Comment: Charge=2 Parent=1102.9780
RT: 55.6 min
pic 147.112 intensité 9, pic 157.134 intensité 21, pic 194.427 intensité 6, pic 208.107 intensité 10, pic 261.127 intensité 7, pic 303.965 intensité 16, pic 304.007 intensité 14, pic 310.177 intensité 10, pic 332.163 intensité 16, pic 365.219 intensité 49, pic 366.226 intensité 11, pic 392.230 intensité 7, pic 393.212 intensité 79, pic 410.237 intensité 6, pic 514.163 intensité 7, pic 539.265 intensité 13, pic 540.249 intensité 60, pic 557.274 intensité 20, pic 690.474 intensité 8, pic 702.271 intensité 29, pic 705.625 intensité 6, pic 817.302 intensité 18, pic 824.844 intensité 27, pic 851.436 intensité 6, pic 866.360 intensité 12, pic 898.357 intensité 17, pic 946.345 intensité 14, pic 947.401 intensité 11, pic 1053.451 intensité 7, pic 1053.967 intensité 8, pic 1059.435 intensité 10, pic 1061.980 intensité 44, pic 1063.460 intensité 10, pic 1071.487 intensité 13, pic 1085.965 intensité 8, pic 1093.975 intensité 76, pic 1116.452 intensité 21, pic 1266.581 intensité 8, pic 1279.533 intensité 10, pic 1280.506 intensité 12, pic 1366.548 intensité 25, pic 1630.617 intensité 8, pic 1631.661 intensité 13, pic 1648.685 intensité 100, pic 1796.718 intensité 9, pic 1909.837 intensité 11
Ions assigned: no ion series assigned
Interpretation: not identified

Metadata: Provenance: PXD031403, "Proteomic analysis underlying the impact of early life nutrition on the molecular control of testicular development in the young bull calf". The sample comes from Bos taurus. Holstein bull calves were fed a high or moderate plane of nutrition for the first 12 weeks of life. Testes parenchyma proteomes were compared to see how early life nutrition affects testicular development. Proteolysis was carried out with trypsin. Data were collected with HCD fragmentation on Q Exactive.